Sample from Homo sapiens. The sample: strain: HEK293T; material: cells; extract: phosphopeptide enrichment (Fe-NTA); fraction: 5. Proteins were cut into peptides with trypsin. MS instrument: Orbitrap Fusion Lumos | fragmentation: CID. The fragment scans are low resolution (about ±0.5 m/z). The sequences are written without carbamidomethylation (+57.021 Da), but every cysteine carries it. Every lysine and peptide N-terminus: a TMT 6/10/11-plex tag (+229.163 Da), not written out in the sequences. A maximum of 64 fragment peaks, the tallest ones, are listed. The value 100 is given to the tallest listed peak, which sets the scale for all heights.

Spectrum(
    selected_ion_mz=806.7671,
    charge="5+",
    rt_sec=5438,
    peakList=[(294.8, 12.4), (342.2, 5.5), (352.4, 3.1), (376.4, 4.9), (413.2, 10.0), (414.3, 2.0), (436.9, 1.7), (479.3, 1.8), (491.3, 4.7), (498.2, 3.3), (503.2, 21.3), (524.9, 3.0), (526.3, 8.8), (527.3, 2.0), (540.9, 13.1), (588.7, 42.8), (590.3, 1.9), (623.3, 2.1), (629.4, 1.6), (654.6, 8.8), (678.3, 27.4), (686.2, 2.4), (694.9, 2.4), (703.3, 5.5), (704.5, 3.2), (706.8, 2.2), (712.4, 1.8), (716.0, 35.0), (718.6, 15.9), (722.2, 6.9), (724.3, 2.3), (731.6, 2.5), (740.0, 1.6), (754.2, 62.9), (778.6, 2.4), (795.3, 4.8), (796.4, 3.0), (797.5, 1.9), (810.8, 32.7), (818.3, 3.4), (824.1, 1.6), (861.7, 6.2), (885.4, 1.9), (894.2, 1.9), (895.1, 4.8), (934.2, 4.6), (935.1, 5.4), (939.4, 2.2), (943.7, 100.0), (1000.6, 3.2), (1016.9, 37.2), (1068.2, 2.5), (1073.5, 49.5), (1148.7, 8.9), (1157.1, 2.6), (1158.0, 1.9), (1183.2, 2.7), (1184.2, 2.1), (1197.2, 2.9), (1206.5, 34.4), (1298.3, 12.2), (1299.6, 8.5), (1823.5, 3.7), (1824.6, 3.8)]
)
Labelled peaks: y1 +K = 376.4, y2 +D = 491.3, y3 +P = 588.7, y3(2+) = 294.8, y4 +D = 703.3, y4(2+) = 352.4, y5 +D = 818.3, y14(2+) = 943.7, y21(2+) = 1298.3, b4 = 724.3, b5 +A = 795.3, b8(2+) +PGV = 524.9, b10(2+) +QM = 654.6, b11(2+) +Q = 718.6, b12(2+) +A = 754.2, b13(2+) +I = 810.8, b17(2+) = 1016.9, b18(2+) +I = 1073.5, y19-H3PO4(2+) = 1157.1, y19-H2O(2+) = 1197.2, b5 iso1 = 796.4
Proposed peptide: M(+15.99)LPHAPGVQMQAIPEDAIPEES(+79.97)GDEDEDDPDK (confidence 98%)
PTMs: oxidation on M1 and phosphorylation on S22; Calculated mass: 4028.7950 Da; Intensity explained: 61%; Protein match: Histone deacetylase 1 (HDAC1, Q13547); Residues: 372-403; Precursor neutral mass: 4028.799 Da; Residues whose order the peaks leave open: M1-H4, P6-V8, Q9-M10, P14-A17, P19-E27